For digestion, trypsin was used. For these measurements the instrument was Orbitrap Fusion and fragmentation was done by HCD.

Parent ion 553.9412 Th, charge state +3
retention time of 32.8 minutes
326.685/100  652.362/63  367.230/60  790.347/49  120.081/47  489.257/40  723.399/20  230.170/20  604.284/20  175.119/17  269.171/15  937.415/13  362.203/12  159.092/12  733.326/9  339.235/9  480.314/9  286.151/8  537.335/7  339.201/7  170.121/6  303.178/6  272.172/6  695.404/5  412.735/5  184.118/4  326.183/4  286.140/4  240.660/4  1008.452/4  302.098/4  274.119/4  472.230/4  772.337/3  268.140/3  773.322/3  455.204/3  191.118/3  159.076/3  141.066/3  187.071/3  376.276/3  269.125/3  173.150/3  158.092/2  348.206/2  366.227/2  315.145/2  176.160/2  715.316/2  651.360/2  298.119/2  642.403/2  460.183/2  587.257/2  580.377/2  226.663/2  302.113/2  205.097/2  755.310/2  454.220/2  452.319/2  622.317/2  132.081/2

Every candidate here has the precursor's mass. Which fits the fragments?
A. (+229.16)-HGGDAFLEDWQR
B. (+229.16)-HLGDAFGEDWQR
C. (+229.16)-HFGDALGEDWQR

B; (+229.16)-HLGDAFGEDWQR. Counting the matched b and y ions gives 7 for A, 18 for B and 8 for C.

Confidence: secure
Peak assignments:
120.081,immonium F
158.092,y1-NH3
159.076,int(DA-CO)
159.092,immonium W
175.119,y1
184.118,b1^2
187.071,int(DA)
205.097,int(FG)
230.170,tag ion
240.660,b2^2
269.171,b3^2
274.119,int(DW-CO)
286.140,int(LGD)
286.151,y2-NH3
302.098,int(GED)
302.113,int(DW)
303.178,y2
315.145,int(WQ)
326.685,b4^2
339.235,a1
362.203,b5^2
367.230,b1
452.319,a2
472.230,y3-NH3
480.314,b2
489.257,y3
537.335,b3
587.257,y4-NH3
604.284,y4
652.362,b4
695.404,a5
715.316,y5-H2O
723.399,b5
733.326,y5
772.337,y6-H2O
773.322,y6-NH3
790.347,y6
937.415,y7
1008.452,y8